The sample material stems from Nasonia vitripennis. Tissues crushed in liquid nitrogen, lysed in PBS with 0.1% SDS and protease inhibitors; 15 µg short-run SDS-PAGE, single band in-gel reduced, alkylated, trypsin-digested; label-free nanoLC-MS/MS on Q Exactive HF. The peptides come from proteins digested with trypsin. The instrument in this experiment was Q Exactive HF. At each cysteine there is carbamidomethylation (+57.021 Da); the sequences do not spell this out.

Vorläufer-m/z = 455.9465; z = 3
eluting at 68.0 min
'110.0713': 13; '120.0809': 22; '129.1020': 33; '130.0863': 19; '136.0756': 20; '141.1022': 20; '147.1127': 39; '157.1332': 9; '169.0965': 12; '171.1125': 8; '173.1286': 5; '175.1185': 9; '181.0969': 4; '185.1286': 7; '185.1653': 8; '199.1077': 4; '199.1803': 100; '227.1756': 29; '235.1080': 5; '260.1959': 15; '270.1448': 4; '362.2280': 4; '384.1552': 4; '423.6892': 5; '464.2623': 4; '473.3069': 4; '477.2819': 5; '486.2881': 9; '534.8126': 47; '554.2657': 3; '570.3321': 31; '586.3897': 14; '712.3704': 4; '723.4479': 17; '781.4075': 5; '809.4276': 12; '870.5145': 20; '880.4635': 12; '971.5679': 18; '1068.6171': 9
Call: LIAPTFHLNVLK
Certainty: more likely than not, 65%
Alternative assignments: IIAPTFHLNVLK (less likely, 30%)
Mass alone cannot separate the I and L versions.
Precursor neutral mass: 1364.818 Da
Interpreted peaks, taking the likeliest candidate: y1 = 147.1127, y2 = 260.1959, y4 = 473.3069, y5 = 586.3897, y6 = 723.4479, y6++ = 362.2280, y7 = 870.5145, y8 = 971.5679, y8++ = 486.2881, y9 = 1068.6171, y9++ = 534.8126, y10++ = 570.3321, b2 = 227.1756, y1-H2O = 129.1020, y1-NH3 = 130.0863, y8-H2O++ = 477.2819, a2 = 199.1803, int. AP-CO = 141.1022, int. IA-CO = 157.1332, int. AP = 169.0965, int. PT-CO = 171.1125, int. PT-H2O = 181.0969, int. IA = 185.1286, int. PT = 199.1077, int. APT = 270.1448, int. HLNV = 464.2623, H immonium = 110.0713, F immonium = 120.0809